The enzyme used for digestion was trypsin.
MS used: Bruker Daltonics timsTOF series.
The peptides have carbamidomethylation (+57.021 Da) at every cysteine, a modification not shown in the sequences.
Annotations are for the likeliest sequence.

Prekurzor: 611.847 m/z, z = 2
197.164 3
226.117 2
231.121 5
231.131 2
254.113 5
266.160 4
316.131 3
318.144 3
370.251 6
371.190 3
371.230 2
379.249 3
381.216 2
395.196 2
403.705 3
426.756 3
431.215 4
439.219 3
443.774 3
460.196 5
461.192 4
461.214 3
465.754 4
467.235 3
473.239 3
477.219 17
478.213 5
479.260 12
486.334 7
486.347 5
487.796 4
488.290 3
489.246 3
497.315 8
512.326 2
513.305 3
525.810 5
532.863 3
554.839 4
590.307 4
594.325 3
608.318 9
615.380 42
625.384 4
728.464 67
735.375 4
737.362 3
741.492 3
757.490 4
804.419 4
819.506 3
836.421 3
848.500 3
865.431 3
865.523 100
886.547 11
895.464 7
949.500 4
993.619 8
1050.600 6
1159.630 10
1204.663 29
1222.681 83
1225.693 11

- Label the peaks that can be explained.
  486.33  y4
615.38  y5
728.46  y6
865.52  y7
993.62  y8
497.32  y8²⁺
608.32  b5
737.36  b6
836.42  b7
949.50  b8
370.25  y3-NH3
848.50  y7-NH3
477.22  b4-H2O
478.21  b4-NH3
590.31  b5-H2O
1222.68  p
266.16  int(KH)
479.26  int(HIEV)

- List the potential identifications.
  NDKHIEVIVR
Match probability: 99%
Other candidates: nothing close

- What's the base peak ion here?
  The signal at m/z 865.523 is annotated y7: the last 7 residues (HIEVIVR), charge 1+.